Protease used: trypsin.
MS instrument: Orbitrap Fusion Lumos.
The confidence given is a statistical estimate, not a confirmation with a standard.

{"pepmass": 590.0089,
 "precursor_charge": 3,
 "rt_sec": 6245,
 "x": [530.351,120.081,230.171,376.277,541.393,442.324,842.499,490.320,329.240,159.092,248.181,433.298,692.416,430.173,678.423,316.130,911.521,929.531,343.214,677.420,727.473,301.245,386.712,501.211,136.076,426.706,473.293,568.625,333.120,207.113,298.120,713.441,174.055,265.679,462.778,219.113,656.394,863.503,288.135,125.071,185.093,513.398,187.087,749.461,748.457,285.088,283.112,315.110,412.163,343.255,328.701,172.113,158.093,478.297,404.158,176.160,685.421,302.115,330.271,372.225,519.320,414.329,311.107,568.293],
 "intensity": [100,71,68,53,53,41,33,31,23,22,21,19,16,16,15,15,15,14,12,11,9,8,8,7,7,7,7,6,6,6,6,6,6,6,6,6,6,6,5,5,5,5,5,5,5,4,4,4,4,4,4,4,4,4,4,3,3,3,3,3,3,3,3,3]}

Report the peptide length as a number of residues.
11 residues long.

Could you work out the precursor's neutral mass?
First m/z − 1.00728, then × 3: 1767.005 Da.

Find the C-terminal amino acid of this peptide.
Lysine [K].

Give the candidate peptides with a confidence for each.
[TMT6plex]-VIVWDSFTTNK[TMT6plex]
Match confidence: 99%
Next best: n/a

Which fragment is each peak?
y1 = 376.277; y2 = 490.320; y4 = 692.416; b1 = 329.240; b2 = 442.324; b3 = 541.393; b4 = 727.473; b5 = 842.499; b6 = 929.531; y2-NH3 = 473.293; b6-H2O = 911.521; a1 = 301.245; a2 = 414.329; a3 = 513.398; internal WD = 302.115; Imm-F = 120.081; Imm-W = 159.092; tag ion = 230.171

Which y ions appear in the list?
y1, y2 and y4.

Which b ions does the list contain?
b1, b2, b3, b4, b5 and b6.

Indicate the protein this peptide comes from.
Guanine nucleotide-binding protein subunit beta-5 (Gnb5, P62881), residues 129 to 139.

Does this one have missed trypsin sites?
No.